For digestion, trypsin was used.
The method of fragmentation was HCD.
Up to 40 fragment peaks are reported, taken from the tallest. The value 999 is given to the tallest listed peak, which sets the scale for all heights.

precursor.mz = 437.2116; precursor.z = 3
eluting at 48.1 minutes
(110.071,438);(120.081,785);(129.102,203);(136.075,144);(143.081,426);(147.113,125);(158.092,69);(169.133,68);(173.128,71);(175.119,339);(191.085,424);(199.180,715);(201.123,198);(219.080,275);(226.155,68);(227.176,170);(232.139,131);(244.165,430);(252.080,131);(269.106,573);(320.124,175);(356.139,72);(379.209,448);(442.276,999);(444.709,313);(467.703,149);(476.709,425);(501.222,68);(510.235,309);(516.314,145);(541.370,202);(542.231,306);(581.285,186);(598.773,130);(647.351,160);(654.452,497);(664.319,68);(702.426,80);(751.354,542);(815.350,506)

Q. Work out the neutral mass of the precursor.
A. The neutral mass is 1308.613 Da, from (m/z − 1.00728) × 3.

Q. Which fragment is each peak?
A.
- 175.119: y1+ +R
- 232.139: y2+ +G
- 379.209: y3+ +F
- 581.285: y5+ +AM
- 815.350: y7+ +SM(ox)
- 476.709: y8++ +H
- 542.231: y9++ +M
- 598.773: y10++ +I
- 227.176: b2+ +LI
- 158.092: y1-NH3+
- 664.319: y6-CH4SO+
- 751.354: y7-CH4SO+
- 444.709: y8-CH4SO++
- 467.703: y8-H2O++
- 199.180: a2+
- 191.085: int(M(ox)A-CO)
- 219.080: int(M(ox)A)
- 269.106: int(MH)
- 356.139: int(MHS)
- 110.071: immonium H
- 120.081: immonium F

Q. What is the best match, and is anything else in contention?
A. LIMHSM(ox)AMFGR
Match confidence: fairly high

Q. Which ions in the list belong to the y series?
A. y1, y2, y3, y5, y7, y8, y9 and y10.